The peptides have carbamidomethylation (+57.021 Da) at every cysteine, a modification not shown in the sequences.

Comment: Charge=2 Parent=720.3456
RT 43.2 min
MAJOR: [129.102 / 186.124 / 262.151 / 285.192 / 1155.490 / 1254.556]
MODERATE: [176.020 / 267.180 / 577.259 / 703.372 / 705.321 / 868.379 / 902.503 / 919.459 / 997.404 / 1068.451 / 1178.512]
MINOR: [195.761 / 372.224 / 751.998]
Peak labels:
b(2) 186.124
y(2) 262.151
b(3)-H2O 267.180
b(3) 285.192
b(4) 372.224
y(5) 577.259
y(6) 705.321
y(7) 868.379
y(9) 1068.451
y(10) 1155.490
y(11) 1254.556
Peptide call: GKVSAEYQEADSR [0.99]
Monoisotopic mass: 1438.6688 Da; Bonds covered: 7 of 12; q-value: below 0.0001; Protein: Fe(3+)-pyochelin receptor (fptA, P42512); Residues: 319-331

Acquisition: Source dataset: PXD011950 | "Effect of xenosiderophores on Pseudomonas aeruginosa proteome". Sample species: Pseudomonas aeruginosa PAO1. Sample conditions: strain: PAO1; material: cell lysate; medium: iron-starvation medium. Digestion protease: trypsin. Instrument used: Q Exactive.